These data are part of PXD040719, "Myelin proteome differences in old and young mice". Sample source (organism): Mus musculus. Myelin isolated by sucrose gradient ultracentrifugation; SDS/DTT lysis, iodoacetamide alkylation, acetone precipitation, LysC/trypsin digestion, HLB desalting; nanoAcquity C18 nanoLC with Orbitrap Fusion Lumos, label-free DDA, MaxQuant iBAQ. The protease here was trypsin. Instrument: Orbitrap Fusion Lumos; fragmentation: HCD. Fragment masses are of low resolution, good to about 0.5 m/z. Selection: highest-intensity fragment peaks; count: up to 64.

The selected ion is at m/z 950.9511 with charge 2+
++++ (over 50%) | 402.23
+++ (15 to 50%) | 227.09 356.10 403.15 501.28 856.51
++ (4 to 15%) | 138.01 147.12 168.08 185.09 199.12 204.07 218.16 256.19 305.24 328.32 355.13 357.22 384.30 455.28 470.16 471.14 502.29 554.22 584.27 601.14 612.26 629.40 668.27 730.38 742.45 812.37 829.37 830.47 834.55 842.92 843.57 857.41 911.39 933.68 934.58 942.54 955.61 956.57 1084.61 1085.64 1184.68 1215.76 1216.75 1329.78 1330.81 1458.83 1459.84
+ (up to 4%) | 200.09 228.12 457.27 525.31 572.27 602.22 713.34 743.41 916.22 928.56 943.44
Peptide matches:
- DTPEENMEVNIQVPSAK	confident
Chemical formula: C79H129N21O31S | Matched intensity: 60% | Bonds covered: 14 of 16 | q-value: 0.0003 | Measured neutral mass: 1899.888 Da
Fragment assignments: y1 (147.12); b2-H2O (199.12); y2 (218.16); y3 (305.24); y4-H2O (384.30); y4 (402.23); y4 isotope (403.15); y5 (501.28); y5 isotope (502.29); b5-H2O (554.22); b5 (572.27); y6 (629.40); b6-H2O (668.27); y7 (742.45); y15^2 (842.92); y8 (856.51); y8 isotope (857.41); y9 (955.61); y9 isotope (956.57); y10 (1084.61); y10 isotope (1085.64); y11 (1215.76); y11 isotope (1216.75); y12 (1329.78); y12 isotope (1330.81); y13 (1458.83); y13 isotope (1459.84)